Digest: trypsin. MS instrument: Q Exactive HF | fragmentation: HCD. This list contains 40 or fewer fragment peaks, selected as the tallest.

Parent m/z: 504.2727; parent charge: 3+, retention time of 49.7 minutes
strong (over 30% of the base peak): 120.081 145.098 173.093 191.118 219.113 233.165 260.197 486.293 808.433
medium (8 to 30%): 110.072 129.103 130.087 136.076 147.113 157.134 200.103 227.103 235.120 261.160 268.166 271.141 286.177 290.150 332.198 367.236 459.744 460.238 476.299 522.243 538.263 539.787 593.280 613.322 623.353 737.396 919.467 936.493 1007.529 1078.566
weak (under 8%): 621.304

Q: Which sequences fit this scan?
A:
- TAIFAAQANHPELK (99%)

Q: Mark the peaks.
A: 110.07 imm H, 120.08 imm F, 129.10 y(1)-H2O+, 130.09 y(1)-NH3+, 145.10 a(2)+, 147.11 y(1)+, 173.09 b(2)+, 191.12 FA-CO internal, 200.10 AQ internal, 219.11 FA internal, 227.10 PE internal, 233.17 IF-CO internal, 235.12 HP internal, 260.20 y(2)+, 261.16 IF internal, 268.17 b(3)-H2O+, 271.14 AAQ internal, 286.18 b(3)+, 290.15 FAA internal, 332.20 AIF internal, 459.74 y(8)-H2O++, 460.24 y(8)-NH3++, 486.29 y(4)+, 539.79 y(10)++, 613.32 y(11)++, 623.35 y(5)+, 737.40 y(6)+, 808.43 y(7)+, 919.47 y(8)-NH3+, 936.49 y(8)+, 1007.53 y(9)+, 1078.57 y(10)+

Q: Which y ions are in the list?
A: y1, y2, y4, y5, y6, y7, y8, y9, y10 and y11.

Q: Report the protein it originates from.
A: Cytidine deaminase (cdd, D8DY45), residues 76 to 89.

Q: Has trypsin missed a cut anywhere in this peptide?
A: Zero missed sites.

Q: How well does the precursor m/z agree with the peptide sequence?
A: A theoretical m/z of 504.2719 puts the error at +1.5 ppm.